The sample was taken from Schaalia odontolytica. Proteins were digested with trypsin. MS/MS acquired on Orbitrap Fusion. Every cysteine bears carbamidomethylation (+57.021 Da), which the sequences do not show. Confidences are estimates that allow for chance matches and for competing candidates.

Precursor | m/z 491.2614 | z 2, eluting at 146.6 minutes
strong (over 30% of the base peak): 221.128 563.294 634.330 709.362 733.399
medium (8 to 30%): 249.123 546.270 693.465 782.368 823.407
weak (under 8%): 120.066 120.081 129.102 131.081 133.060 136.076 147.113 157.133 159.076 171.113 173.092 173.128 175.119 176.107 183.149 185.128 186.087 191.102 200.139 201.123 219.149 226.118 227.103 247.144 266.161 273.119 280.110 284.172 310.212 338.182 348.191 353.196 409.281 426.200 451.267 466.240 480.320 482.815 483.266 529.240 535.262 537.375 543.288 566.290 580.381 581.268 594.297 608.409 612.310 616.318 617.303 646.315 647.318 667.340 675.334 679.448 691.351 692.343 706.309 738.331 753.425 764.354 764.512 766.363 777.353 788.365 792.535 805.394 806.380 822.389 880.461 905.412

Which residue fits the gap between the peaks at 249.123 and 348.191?
Spacing 99.068 -> valine (V), residue mass 99.068.

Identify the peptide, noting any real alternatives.
TFVAPQYR [99%]

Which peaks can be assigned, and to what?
{"120.081": "imm(F)", "136.076": "imm(Y)", "171.113": "VA internal", "175.119": "y(1)", "219.149": "FV-CO internal", "221.128": "a(2)", "226.118": "PQ internal", "247.144": "FV internal", "249.123": "b(2)", "338.182": "y(2)", "348.191": "b(3)", "466.240": "y(3)", "546.270": "y(4)-NH3", "563.294": "y(4)", "617.303": "y(5)-NH3", "634.330": "y(5)", "733.399": "y(6)", "880.461": "y(7)"}